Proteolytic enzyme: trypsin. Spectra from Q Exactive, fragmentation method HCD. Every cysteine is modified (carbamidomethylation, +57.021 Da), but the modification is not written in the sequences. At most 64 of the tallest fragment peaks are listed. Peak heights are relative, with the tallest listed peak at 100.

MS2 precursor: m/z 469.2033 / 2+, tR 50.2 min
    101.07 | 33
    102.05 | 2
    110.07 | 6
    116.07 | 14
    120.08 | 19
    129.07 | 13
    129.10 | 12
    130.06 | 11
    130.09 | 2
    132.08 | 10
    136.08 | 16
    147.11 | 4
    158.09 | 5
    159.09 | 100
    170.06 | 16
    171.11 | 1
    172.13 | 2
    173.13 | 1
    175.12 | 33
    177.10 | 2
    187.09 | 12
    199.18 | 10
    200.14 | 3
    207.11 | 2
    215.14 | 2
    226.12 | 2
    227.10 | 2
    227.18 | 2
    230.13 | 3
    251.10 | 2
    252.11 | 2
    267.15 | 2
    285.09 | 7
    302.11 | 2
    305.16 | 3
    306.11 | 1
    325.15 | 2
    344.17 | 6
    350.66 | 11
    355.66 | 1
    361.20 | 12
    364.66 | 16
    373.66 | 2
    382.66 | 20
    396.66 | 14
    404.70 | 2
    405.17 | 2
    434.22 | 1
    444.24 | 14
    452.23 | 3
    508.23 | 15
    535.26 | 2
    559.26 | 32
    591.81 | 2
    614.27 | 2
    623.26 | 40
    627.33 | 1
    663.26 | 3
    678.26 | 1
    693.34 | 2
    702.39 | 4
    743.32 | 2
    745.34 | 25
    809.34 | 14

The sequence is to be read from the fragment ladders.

The neutral mass of the precursor (m/z 469.2033, 2+) is 936.392 Da.

y ladder, starting at 19.018 for water plus a proton, read from the C-terminus:
y1 175.12: +156.10 = R
y2 361.20: +186.08 = W
y3 508.23: +147.03 = M(+15.99)
y4 623.26: +115.03 = D
y5 809.34: +186.08 = W
Final y -> MH+: 128.06 = a gap, perhaps Q, or A + G

Putting the steps together: [128.06 Da]WDM[+15.9949]WR. This is not a full sequence.

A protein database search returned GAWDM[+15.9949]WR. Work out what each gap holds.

128.06 Da is GA, whose residues add up to 128.059.
Total: 936.391 Da calculated, 936.392 Da from the precursor.

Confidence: very high
Labelled peaks:
159.09 → W immonium
623.26 → y4
175.12 → y1
101.07 → a2
559.26 → y4-CH4SO
745.34 → y5-CH4SO
508.23 → y3
809.34 → y5
396.66 → y5-NH3(2+)
444.24 → y3-CH4SO
129.07 → b2
361.20 → y2
344.17 → y2-NH3
158.09 → y1-NH3
405.17 → y5(2+)
302.11 → internal-WD